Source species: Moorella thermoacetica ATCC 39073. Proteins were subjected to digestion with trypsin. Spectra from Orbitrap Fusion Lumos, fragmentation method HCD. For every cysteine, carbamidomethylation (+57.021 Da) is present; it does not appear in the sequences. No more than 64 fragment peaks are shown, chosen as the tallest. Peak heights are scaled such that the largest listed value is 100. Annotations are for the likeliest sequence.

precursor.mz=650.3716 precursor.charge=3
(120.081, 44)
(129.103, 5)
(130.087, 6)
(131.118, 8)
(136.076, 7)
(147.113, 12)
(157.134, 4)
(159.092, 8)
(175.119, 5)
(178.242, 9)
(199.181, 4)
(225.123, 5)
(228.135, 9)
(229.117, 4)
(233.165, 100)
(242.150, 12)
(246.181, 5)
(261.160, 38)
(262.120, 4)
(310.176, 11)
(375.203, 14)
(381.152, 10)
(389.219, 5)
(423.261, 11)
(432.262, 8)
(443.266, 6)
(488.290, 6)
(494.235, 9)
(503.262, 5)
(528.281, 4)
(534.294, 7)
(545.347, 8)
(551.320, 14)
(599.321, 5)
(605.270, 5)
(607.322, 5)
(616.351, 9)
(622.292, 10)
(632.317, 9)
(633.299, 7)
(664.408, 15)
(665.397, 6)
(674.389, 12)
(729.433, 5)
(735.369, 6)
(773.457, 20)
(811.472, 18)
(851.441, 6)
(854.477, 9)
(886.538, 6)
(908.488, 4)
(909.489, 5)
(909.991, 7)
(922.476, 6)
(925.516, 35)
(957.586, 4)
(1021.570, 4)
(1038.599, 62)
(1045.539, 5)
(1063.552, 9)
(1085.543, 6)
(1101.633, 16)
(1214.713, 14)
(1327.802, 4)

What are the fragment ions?
147.11 y1 +K; 246.18 y2 +V; 432.26 y3 +W; 545.35 y4 +L; 674.39 y5 +E; 773.46 y6 +V; 886.54 y7 +I; 957.59 y8 +A; 1101.63 y10 +GS; 551.32 y10 2+; 1214.71 y11 +L; 1327.80 y12 +I; 664.41 y12 2+; 854.48 y16 2+; 242.15 b2 +LQ; 622.29 b6; 1063.55 b11; 129.10 y1-H2O; 130.09 y1-NH3; 909.99 y17-NH3 2+; 225.12 b2-NH3; 605.27 b6-NH3; 1045.54 b11-H2O; 381.15 DAGH internal; 528.28 VELW internal; 159.09 imm W

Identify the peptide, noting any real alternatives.
LQDAGHILGSAIVELWVK
Conf.: 0.90
Likely co-fragmented peptide: FILNFIQLYK/2 at m/z 649.88, with 261.16 b2; 310.18 y2; 423.26 y3; 488.29 b4; 811.47 y6; 925.52 y7; 1038.60 y8